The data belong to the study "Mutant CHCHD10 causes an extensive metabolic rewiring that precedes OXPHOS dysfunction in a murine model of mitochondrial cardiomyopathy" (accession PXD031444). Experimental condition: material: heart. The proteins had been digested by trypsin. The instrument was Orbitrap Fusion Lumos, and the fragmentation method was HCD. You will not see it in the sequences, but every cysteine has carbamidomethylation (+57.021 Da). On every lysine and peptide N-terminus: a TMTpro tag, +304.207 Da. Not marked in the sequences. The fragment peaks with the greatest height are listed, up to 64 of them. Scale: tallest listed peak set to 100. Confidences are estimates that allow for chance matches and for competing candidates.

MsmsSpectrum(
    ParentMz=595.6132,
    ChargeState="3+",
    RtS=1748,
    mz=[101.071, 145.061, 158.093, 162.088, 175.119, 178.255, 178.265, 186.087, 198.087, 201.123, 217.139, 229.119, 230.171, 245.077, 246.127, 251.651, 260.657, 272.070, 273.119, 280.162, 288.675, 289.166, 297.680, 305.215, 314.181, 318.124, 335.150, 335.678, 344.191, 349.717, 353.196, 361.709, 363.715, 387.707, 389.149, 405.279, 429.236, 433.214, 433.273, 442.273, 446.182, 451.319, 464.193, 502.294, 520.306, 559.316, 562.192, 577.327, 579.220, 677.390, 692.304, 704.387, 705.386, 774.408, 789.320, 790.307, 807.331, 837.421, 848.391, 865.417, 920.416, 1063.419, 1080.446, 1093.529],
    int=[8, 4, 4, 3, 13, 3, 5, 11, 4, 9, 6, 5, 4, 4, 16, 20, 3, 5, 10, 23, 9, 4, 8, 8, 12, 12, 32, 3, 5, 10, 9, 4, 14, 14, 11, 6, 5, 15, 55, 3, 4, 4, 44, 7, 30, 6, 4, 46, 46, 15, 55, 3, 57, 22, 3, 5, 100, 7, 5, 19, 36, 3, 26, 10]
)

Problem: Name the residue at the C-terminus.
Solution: The residue is arginine (R).

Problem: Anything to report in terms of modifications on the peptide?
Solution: No, none to report.

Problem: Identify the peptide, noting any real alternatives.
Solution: QSGQCLDIDECR
Chance of being right: 0.99
Runners-up: none

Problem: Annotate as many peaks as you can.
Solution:
101.071: imm. Q
145.061: internal SG
158.093: y1-NH3
175.119: y1
186.087: internal GQ
201.123: internal LD-CO
229.119: internal LD
245.077: internal DE
273.119: internal SGQ
305.215: intact tag
318.124: y2-NH3
335.150: y2
389.149: internal CLD
405.279: a1
433.273: b1
446.182: y3-H2O
464.193: y3
502.294: b2-H2O
520.306: b2
559.316: b3-H2O
562.192: y4-NH3
577.327: b3
579.220: y4
677.390: a4
692.304: y5
705.386: b4
789.320: y6-H2O
790.307: y6-NH3
807.331: y6
837.421: a5
848.391: b5-NH3
865.417: b5
920.416: y7
1063.419: y8-NH3
1080.446: y8
1093.529: b7

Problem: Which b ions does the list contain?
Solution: b1, b2, b3, b4, b5 and b7.

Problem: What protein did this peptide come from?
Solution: Fibulin-5 (Fbln5, Q9WVH9), residues 36 to 47.

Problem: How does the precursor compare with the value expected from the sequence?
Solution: From the calculated m/z, 595.6124, an error of +1.3 ppm follows.